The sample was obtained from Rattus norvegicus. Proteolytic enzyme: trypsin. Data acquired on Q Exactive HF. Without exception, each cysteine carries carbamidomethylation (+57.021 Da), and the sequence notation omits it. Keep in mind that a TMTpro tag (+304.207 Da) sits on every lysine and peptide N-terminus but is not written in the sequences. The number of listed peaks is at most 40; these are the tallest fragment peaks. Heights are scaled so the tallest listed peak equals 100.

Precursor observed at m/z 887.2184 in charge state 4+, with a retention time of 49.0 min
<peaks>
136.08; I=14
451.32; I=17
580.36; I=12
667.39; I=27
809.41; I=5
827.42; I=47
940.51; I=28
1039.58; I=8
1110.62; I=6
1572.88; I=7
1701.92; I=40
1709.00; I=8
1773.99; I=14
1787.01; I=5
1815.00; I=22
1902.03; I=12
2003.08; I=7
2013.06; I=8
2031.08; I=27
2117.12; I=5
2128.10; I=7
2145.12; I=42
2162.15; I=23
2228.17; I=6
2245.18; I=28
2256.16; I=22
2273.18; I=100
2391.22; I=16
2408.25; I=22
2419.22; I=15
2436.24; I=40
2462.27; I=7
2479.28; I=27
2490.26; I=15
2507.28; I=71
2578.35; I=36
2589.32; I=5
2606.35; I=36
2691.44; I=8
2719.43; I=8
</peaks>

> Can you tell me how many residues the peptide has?
Residue count: 26.

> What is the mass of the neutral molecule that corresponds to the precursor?
With 1.00728 as the proton mass, (m/z − 1.00728) × 4 = 3544.844 Da.

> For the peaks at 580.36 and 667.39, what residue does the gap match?
The gap equals 87.03 and corresponds to serine (S), which has a residue mass of 87.03.

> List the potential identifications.
RRPVSVSPSSSQEISENQYAVICSEK (high, 99%)

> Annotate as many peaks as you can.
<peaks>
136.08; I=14 imm. Y
451.32; I=17 y1
580.36; I=12 y2
667.39; I=27 y3
809.41; I=5 y4-H2O
827.42; I=47 y4
940.51; I=28 y5
1039.58; I=8 y6
1110.62; I=6 y7
1572.88; I=7 b12
1701.92; I=40 b13
1709.00; I=8 ?
1773.99; I=14 ?
1787.01; I=5 a14
1815.00; I=22 b14
1902.03; I=12 b15
2003.08; I=7 a16
2013.06; I=8 b16-H2O
2031.08; I=27 b16
2117.12; I=5 a17
2128.10; I=7 b17-NH3
2145.12; I=42 b17
2162.15; I=23 ?
2228.17; I=6 ?
2245.18; I=28 a18
2256.16; I=22 b18-NH3
2273.18; I=100 b18
2391.22; I=16 ?
2408.25; I=22 a19
2419.22; I=15 b19-NH3
2436.24; I=40 b19
2462.27; I=7 ?
2479.28; I=27 a20
2490.26; I=15 b20-NH3
2507.28; I=71 b20
2578.35; I=36 a21
2589.32; I=5 b21-NH3
2606.35; I=36 b21
2691.44; I=8 a22
2719.43; I=8 b22
</peaks>

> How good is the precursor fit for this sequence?
The error is +0.1 ppm relative to the theoretical m/z of 887.2183.

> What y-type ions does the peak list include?
y1, y2, y3, y4, y5, y6 and y7.

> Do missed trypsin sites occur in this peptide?
Missed sites: 1, after R1.

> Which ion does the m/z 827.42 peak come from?
For m/z 827.42, the assignment is y4: the last 4 residues (CSEK), charge 1+.